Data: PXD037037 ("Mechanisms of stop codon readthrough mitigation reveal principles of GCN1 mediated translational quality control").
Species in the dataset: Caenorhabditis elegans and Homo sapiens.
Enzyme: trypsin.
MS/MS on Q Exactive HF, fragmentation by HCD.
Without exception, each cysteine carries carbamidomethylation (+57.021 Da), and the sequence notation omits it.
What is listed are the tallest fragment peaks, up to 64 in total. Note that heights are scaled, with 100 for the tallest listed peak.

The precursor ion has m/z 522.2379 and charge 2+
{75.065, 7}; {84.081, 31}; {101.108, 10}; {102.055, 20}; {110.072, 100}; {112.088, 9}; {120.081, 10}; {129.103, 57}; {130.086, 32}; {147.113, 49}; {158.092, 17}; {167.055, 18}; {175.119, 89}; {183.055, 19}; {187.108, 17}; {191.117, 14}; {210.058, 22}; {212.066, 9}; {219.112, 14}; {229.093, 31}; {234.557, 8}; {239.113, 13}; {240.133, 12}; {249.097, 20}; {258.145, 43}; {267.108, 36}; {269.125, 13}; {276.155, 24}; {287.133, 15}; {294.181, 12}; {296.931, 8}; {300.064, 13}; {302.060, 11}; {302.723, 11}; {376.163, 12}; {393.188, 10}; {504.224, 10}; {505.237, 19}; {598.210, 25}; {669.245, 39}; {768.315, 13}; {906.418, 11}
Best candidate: HEESDAVEK (very strong)
Modified residues: none; Calculated mass: 1042.4567 Da; Mass error: +4.3 ppm; Cleavages seen: 5 of 8; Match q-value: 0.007; Protein: Probable GMP synthase [glutamine-hydrolyzing] (gmps-1, Q09580); Residues: 313-321; Precursor neutral mass: 1042.461 Da
Marked peaks: immonium K-NH3 (84.081); immonium K (101.108); immonium E (102.055); immonium H (110.072); y1-H2O (129.103); y1-NH3 (130.086); y1 (147.113); a2 (239.113); b2-H2O (249.097); y2-H2O (258.145); b2 (267.108); y2 (276.155); b5 (598.210); b6 (669.245); b7 (768.315)